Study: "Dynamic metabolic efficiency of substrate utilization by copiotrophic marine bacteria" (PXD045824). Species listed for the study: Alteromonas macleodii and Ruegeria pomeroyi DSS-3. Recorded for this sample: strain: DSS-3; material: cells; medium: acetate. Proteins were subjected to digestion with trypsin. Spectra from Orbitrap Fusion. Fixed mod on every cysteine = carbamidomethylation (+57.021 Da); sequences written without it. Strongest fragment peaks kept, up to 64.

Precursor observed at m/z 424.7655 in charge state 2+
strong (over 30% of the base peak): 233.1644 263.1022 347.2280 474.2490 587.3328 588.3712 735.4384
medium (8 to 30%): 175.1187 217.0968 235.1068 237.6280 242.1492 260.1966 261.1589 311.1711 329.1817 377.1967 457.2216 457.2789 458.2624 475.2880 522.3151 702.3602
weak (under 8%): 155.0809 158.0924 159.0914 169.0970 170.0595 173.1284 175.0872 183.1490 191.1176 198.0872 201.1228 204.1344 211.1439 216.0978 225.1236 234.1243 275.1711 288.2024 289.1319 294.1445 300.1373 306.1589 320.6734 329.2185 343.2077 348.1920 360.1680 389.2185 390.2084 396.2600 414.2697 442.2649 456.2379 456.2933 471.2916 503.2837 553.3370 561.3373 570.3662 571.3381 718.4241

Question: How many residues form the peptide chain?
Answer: Its length is 7 residues.

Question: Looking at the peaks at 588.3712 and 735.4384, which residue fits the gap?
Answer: The separation is 147.0672, consistent with phenylalanine (F) at residue mass 147.0684.

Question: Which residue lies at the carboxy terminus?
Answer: Lysine [K].

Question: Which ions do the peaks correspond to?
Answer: 588.3712 [y5] | 233.1644 [a2] | 735.4384 [y6] | 347.2280 [y3] | 261.1589 [b2] | 329.1817 [int(LQS)] | 311.1711 [int(LQS-18)] | 242.1492 [int(LQ)] | 458.2624 [y4-17] | 475.2880 [y4] | 260.1966 [y2] | 457.2789 [y4-18] | 198.0872 [int(QS-18)] | 173.1284 [int(SL-28)] | 216.0978 [int(QS)] | 389.2185 [int(FLQ)] | 201.1228 [int(SL)] | 329.2185 [y3-18] | 571.3381 [y5-17] | 442.2649 [int(LQSL)]

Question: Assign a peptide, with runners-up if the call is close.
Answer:
* LFLQSLK (firm)
Probable second peptide in the scan: FDLPAMR [z=2] - 175.1187 [y1] | 263.1022 [b2] | 306.1589 [y2] | 377.1967 [y3] | 474.2490 [y4] | 587.3328 [y5] | 702.3602 [y6]